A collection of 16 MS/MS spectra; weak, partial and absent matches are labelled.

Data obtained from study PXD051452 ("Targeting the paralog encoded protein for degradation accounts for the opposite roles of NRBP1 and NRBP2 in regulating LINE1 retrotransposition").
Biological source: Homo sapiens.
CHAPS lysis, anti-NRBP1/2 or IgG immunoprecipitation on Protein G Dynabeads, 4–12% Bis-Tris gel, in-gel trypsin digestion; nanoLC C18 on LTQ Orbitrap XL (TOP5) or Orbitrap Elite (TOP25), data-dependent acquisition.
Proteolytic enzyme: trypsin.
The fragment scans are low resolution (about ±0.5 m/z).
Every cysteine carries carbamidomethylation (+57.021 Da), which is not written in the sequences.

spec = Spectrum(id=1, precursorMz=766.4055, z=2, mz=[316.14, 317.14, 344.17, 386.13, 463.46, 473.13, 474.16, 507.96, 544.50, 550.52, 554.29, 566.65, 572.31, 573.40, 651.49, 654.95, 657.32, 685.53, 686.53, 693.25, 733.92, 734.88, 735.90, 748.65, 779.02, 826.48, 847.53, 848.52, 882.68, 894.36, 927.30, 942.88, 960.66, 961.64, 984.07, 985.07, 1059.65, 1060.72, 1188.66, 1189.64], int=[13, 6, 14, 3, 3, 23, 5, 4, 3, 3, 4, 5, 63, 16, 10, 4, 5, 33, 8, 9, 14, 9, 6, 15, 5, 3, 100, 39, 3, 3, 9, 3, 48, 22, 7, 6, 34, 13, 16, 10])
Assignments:
  463.46 y4
  550.52 y5
  847.53 y8
  960.66 y9
  1059.65 y10
  1188.66 y11
  344.17 b3
  473.13 b4
  572.31 b5
  685.53 b6
  554.29 b5-H2O
  316.14 a3
  657.32 a6
  651.49 y6 or y12++
  474.16 b4 isotope
  573.40 b5 isotope
  686.53 b6 isotope
  848.52 y8 isotope
  961.64 y9 isotope
  1060.72 y10 isotope
  1189.64 y11 isotope
Rank 1: (+42.01)-MGLEVIPVTSTTNK (prob. 0.85)
Modified residues: acetylation on the N-terminus; Precursor error: +0.1 ppm; Bonds covered: 6 of 13; Protein match: Pre-mRNA 3'-end-processing factor FIP1 (FIP1L1, Q6UN15); Protein's organism: Homo sapiens

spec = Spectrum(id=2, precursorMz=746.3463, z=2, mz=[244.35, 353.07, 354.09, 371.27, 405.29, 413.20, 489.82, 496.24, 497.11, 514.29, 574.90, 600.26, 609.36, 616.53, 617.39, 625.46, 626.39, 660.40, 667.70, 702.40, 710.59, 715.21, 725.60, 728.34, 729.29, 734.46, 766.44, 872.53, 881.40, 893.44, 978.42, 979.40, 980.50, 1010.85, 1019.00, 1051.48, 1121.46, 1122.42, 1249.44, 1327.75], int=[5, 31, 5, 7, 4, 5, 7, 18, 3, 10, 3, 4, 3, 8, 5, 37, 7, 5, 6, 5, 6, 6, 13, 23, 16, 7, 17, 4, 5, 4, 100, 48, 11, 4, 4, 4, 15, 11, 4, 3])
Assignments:
  405.29 y3
  766.44 y6
  881.40 y7
  978.42 y8
  489.82 y8++
  1121.46 y9
  625.46 y10++
  371.27 b3
  514.29 b4
  353.07 b3-H2O
  496.24 b4-H2O
  979.40 y8 isotope
  1122.42 y9 isotope
Rank 1: EIQE(+14.02)PDPTYEEK (prob. 0.90)
Modified residues: methylation on E4; Precursor error: +0.3 ppm; Bonds covered: 6 of 11; Protein match: SWI/SNF-related matrix-associated actin-dependent regulator of chromatin subfamily A member 5 (SMARCA5, O60264); Protein's organism: Homo sapiens

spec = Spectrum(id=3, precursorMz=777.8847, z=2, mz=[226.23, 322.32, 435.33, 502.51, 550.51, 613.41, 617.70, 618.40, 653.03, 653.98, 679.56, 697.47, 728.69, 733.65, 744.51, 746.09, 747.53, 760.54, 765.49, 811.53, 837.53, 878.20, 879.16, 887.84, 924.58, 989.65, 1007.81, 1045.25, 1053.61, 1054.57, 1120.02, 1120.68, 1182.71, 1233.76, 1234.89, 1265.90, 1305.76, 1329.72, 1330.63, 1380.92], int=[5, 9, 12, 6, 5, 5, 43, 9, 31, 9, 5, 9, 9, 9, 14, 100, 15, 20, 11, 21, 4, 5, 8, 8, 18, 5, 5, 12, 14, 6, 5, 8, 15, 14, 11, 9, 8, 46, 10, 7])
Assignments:
  322.32 y2
  435.33 y3
  550.51 y4
  697.47 y5
  811.53 y6
  924.58 y7
  1053.61 y8
  1182.71 y9
  1329.72 y10
  226.23 b2
  502.51 b4
  744.51 b6
  1120.68 b9
  1233.76 b10
  617.70 b10++
  1380.92 b11
  679.56 y5-H2O
  613.41 b5-H2O
  1054.57 y8 isotope
  1234.89 b10 isotope
  1330.63 y10 isotope
Rank 1: (+26.02)-AKFEELNM(+15.99)DLFR (prob. 0.85)
Modified residues: an acetaldehyde adduct on the N-terminus and oxidation on M8; Precursor error: +0.0 ppm; Bonds covered: 10 of 11; Protein match: Endoplasmic reticulum chaperone BiP (HSPA5, P11021); Protein's organism: Homo sapiens

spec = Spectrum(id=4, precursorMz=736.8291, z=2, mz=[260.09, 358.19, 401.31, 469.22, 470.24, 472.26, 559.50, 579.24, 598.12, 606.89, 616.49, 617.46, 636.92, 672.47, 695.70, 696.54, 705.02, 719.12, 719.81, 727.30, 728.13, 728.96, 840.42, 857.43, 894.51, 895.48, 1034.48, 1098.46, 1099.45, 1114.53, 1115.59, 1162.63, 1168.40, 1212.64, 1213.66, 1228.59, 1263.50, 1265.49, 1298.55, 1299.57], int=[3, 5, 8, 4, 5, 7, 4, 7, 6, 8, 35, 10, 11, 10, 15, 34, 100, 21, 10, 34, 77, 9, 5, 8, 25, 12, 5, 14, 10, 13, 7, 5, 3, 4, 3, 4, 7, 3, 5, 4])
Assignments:
  401.31 y3
  472.26 y4
  559.50 y5
  616.49 y6
  894.51 y8
  1114.53 y10
  1228.59 y11
  579.24 b5
  857.43 b7
  1298.55 b12
  840.42 b7-NH3
  1168.40 b11-NH3
  728.13 precursor-H2O++
  617.46 y6 isotope
  895.48 y8 isotope
  1115.59 y10 isotope
  1299.57 b12 isotope
Rank 1: M(+15.99)PNGM(+31.99)YDGSALIR (prob. 0.85)
Modified residues: oxidation on M1 and dioxidation on M5; Precursor error: +0.1 ppm; Bonds covered: 8 of 12; Protein match: Chromodomain-helicase-DNA-binding protein 4 (CHD4, Q14839); Protein's organism: Homo sapiens

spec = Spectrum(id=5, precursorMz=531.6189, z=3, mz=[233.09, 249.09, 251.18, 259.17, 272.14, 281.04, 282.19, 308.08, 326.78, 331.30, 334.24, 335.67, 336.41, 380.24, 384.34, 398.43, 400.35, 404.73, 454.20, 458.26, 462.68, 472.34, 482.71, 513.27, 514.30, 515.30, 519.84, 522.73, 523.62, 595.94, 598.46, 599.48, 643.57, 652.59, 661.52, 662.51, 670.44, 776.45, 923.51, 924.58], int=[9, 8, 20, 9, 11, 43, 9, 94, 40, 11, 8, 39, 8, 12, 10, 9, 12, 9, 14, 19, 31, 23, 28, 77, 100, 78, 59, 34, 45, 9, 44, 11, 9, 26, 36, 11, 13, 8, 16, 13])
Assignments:
  272.14 y2
  472.34 y4
  670.44 y6
  335.67 y6++
  380.24 b3
  331.30 b6++
  404.73 b7++
  923.51 b8
  462.68 b8++
  661.52 b12++
  384.34 y7-H2O++
  249.09 b2-H2O
  595.94 b11-H2O++
  652.59 b12-H2O++
Rank 1: (+42.01)-SHIPLAFDPTSIPR (prob. 0.40)

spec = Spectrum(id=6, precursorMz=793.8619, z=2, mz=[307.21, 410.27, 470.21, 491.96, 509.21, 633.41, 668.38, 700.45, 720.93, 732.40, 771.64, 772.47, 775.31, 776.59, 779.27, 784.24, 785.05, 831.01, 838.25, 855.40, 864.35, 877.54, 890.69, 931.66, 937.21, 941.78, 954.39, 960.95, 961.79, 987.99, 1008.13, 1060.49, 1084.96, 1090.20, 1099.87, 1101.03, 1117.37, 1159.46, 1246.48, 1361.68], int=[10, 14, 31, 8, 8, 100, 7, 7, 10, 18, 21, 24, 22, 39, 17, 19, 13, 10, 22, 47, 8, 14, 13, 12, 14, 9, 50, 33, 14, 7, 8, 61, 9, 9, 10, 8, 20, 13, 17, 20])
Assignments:
  307.21 y2
  470.21 y3
  633.41 y4
  732.40 y5
  931.66 y7
  1060.49 y8
  1159.46 y9
  1246.48 y10
  1361.68 y11
  784.24 b7
  855.40 b8
  954.39 b9
  1117.37 b10
  410.27 b4-H2O
  509.21 b5-H2O
  838.25 b8-NH3
Rank 1: (+26.02)-QADSVEQAVYYCK (prob. 0.85)
Modified residues: an acetaldehyde adduct on the N-terminus; Precursor error: +0.6 ppm; Bonds covered: 10 of 12; Protein match: Activity-dependent neuroprotector homeobox protein (ADNP, Q9H2P0); Protein's organism: Homo sapiens

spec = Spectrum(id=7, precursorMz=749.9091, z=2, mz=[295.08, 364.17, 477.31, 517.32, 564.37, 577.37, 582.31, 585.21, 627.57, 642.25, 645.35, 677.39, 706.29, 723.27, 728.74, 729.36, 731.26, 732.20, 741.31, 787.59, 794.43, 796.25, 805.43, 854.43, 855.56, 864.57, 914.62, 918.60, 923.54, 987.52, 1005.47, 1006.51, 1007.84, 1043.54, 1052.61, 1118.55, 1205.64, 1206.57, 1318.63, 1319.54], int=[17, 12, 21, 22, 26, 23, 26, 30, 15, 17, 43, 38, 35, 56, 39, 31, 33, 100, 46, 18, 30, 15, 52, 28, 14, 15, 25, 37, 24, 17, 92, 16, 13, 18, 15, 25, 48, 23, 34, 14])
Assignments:
  517.32 y4
  645.35 y5
  914.62 y8
  1043.54 y9
  585.21 b5
  642.25 b6
  854.43 b8
  577.37 y10-H2O++
  741.31 precursor-H2O++
  855.56 b8 isotope
Rank 1: (+26.02)-LSTQEGLVQELQK (prob. 0.35)

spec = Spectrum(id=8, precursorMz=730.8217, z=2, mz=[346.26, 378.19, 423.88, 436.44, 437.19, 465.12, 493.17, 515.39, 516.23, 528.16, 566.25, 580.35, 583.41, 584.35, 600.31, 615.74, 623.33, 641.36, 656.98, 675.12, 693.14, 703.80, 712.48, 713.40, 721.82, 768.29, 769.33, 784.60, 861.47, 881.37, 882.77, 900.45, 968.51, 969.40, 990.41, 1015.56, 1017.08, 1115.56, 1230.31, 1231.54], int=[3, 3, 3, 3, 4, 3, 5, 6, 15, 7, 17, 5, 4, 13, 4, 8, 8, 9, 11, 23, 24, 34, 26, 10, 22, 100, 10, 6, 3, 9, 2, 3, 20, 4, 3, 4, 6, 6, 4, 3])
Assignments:
  437.19 y3
  600.31 y4
  768.29 y6
  881.37 y7
  968.51 y8
  1115.56 y9
  615.74 y10++
  346.26 b3
  493.17 b4
  580.35 b5
  693.14 b6
  861.47 b8
  675.12 b6-H2O
  465.12 a4
  721.82 precursor-H2O++
  769.33 y6 isotope
  969.40 y8 isotope
Rank 1: SE(+14.02)DFSLPAYM(+15.99)DR (prob. 0.85)
Modified residues: methylation on E2 and oxidation on M10; Precursor error: -0.1 ppm; Bonds covered: 7 of 11; Protein match: Cytochrome c oxidase subunit 4 isoform 1, mitochondrial (COX4I1, P13073); Protein's organism: Homo sapiens

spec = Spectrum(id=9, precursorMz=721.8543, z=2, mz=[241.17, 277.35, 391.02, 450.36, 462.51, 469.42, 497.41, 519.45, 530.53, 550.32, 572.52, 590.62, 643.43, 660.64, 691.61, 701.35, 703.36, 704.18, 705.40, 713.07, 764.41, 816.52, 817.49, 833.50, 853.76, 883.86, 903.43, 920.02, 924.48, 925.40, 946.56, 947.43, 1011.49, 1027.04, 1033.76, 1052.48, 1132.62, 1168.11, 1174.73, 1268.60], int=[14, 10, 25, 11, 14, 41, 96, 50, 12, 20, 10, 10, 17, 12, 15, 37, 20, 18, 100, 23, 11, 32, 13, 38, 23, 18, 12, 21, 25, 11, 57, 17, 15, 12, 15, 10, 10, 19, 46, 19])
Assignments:
  519.45 y4
  590.62 y5
  705.40 y6
  833.50 y7
  946.56 y8
  530.53 y9++
  1174.73 y10
  497.41 b4
  853.76 b7
  924.48 b8
  1052.48 b9
  572.52 y5-H2O
  241.17 a2
  469.42 a4
  713.07 precursor-H2O++
  925.40 b8 isotope
  947.43 y8 isotope
Rank 1: (+26.02)-LEDLLQDAQDEK (prob. 0.80)

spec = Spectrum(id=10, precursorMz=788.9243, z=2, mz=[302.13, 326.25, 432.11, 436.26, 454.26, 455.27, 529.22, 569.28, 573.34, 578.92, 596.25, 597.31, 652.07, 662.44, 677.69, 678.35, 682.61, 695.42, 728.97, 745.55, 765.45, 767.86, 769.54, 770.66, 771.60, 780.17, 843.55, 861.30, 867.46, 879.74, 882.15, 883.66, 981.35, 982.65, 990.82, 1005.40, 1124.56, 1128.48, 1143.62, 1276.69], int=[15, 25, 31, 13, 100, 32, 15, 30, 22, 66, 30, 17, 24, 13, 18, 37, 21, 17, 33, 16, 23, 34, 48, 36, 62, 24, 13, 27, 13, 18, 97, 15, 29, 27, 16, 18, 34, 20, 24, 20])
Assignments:
  454.26 y4
  569.28 y5
  682.61 y6
  769.54 y7
  882.15 y8
  981.35 y9
  1128.48 y10
  302.13 b2
  596.25 b4
  695.42 b5
  436.26 y4-H2O
  432.11 b3-NH3
  678.35 b5-NH3
  867.46 a7
  780.17 precursor-H2O++
  455.27 y4 isotope
Rank 1: (+42.01)-QMFFVISLDPPIK (prob. 0.75)

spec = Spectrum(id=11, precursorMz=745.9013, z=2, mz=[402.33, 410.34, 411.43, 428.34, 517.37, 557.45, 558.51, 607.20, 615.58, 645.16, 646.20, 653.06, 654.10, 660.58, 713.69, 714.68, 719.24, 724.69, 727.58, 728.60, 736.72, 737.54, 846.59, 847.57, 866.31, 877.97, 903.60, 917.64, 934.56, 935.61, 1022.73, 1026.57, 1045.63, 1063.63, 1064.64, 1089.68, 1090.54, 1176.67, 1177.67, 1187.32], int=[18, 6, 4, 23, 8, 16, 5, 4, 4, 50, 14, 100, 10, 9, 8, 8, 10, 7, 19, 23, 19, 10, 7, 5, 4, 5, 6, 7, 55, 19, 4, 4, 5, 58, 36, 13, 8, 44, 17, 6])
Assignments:
  402.33 y3
  517.37 y4
  934.56 y7
  1063.63 y8
  1176.67 y9
  653.06 y10++
  428.34 b4
  557.45 b5
  846.59 b7
  1089.68 b9
  917.64 y7-NH3
  1045.63 y8-H2O
  410.34 b4-H2O
  558.51 b5 isotope
  935.61 y7 isotope
  1064.64 y8 isotope
  1090.54 b9 isotope
  1177.67 y9 isotope
Rank 1: SVKLEW(+3.99)VQDNIR (prob. 0.90)
Modified residues: oxidation to kynurenine on W6; Precursor error: -0.6 ppm; Bonds covered: 7 of 11; Protein match: Pre-mRNA-processing factor 6 (PRPF6, O94906); Protein's organism: Homo sapiens

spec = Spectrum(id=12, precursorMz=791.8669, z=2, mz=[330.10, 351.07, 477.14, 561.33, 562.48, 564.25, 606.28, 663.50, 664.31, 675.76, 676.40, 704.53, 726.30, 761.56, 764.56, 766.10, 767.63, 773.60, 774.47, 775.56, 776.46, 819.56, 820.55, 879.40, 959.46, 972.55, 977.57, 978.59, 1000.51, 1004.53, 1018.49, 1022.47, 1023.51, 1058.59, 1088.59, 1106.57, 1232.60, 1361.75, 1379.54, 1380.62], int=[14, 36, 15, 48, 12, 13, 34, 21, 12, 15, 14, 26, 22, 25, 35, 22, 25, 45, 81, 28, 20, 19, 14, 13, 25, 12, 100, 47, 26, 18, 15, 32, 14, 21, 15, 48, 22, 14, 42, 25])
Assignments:
  351.07 y3
  561.33 y5
  704.53 y6
  819.56 y7
  977.57 y9
  1106.57 y10
  330.10 b3
  477.14 b4
  606.28 b5
  663.50 b6
  764.56 b7
  879.40 b8
  1022.47 b9
  1232.60 b11
  1379.54 b12
  959.46 y9-H2O
  1088.59 y10-H2O
  1004.53 b9-H2O
  1361.75 b12-H2O
  562.48 y5 isotope
  978.59 y9 isotope
  1023.51 b9 isotope
  1380.62 b12 isotope
Rank 1: DVDFEGTDE(+14.02)PIFGK (prob. 0.90)
Modified residues: methylation on E9; Precursor error: -0.4 ppm; Bonds covered: 9 of 13; Protein match: Exosome RNA helicase MTR4 (MTREX, P42285); Protein's organism: Homo sapiens

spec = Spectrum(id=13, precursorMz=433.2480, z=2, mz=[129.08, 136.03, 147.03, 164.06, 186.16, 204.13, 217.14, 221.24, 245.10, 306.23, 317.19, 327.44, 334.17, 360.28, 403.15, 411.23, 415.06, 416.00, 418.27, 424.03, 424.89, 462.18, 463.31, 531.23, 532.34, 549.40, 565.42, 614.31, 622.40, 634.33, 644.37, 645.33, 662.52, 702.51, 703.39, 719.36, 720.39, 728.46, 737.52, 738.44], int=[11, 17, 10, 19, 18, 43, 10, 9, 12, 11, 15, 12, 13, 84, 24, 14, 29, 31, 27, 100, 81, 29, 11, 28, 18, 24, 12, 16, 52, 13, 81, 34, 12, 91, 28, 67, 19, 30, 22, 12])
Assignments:
  147.03 y1
  204.13 y2
  317.19 y3
  532.34 y5
  645.33 y6
  702.51 y7
  164.06 b1
  334.17 b3
  462.18 b4
  549.40 b5
  719.36 b7
  360.28 b7++
  129.08 y1-H2O
  186.16 y2-H2O
  531.23 b5-H2O
  644.37 b6-H2O
  136.03 a1
  306.23 a3
  634.33 a6
  424.03 precursor-H2O++
  463.31 b4 isotope
  703.39 y7 isotope
  720.39 b7 isotope
Rank 1: (+26.02)-HGLQSLGK (prob. 0.85)
Modified residues: an acetaldehyde adduct on the N-terminus; Precursor error: -0.4 ppm; Bonds covered: 7 of 7

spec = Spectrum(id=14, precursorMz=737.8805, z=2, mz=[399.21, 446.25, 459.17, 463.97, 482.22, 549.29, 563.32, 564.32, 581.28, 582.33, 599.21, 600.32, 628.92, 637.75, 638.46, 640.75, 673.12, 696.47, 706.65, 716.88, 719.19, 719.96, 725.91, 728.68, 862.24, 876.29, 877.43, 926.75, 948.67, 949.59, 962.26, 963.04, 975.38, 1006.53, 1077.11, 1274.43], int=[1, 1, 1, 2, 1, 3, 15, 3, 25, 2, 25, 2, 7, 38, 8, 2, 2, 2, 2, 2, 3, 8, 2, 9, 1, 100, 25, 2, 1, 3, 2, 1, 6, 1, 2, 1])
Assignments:
  549.29 y4
  876.29 y7
  975.38 y8
  637.75 y11++
  599.21 b6
  628.92 y11-H2O++
  581.28 b6-H2O
  728.68 precursor-H2O++
  582.33 b6-H2O isotope
  600.32 b6 isotope
  877.43 y7 isotope
Rank 1: SLPTTVPE(+14.02)SPNYR (prob. 0.85)
Modified residues: methylation on E8; Precursor error: +0.1 ppm; Bonds covered: 4 of 12; Protein match: La-related protein 1 (LARP1, Q6PKG0); Protein's organism: Homo sapiens

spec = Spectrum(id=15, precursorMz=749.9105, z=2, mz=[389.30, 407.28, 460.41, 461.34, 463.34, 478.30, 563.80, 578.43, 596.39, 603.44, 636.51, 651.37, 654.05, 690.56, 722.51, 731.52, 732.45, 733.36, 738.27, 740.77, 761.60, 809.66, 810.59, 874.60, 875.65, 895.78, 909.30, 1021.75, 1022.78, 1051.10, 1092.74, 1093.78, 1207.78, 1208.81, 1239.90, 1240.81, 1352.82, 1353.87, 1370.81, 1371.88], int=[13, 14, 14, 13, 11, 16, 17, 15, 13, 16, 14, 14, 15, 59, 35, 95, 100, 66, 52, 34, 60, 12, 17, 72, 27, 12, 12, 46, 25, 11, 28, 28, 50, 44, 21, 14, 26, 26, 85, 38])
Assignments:
  460.41 y4
  603.44 y5
  690.56 y6
  761.60 y7
  874.60 y8
  1021.75 y9
  1092.74 y10
  1207.78 y11
  1370.81 y12
  407.28 b3
  478.30 b4
  809.66 b7
  1352.82 b12
  389.30 b3-H2O
  740.77 precursor-H2O++
  875.65 y8 isotope
  1022.78 y9 isotope
  1208.81 y11 isotope
  1353.87 b12 isotope
  1371.88 y12 isotope
Rank 1: KYDAFLASE(+14.02)SLIK (prob. 0.90)
Modified residues: methylation on E9; Precursor error: -1.0 ppm; Bonds covered: 10 of 12; Protein match: Large ribosomal subunit protein uL1 (RPL10A, P62906); Protein's organism: Homo sapiens

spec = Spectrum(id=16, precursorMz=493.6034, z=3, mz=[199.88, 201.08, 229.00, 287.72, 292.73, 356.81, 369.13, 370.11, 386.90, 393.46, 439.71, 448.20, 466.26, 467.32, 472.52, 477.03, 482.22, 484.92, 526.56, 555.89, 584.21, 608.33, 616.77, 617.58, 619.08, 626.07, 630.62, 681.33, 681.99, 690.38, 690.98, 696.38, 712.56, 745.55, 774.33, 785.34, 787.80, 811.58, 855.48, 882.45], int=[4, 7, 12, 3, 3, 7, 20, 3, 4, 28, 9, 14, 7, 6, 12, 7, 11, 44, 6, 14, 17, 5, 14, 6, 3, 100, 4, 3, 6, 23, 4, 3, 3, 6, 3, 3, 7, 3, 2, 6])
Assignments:
  369.13 y3
  584.21 y5
  292.73 y5++
  356.81 y6++
  626.07 y11++
  690.38 y12++
  229.00 b2
  448.20 b8++
  555.89 b10++
  616.77 y11-H2O++
  201.08 a2
  439.71 b8-NH3++ or b8-H2O++
  370.11 y3 isotope
Rank 1: VEAKPE(+14.02)VQSQPPR (prob. 0.85)
Modified residues: methylation on E6; Precursor error: -0.4 ppm; Bonds covered: 5 of 12; Protein match: Ras GTPase-activating protein-binding protein 2 (G3BP2, Q9UN86); Protein's organism: Homo sapiens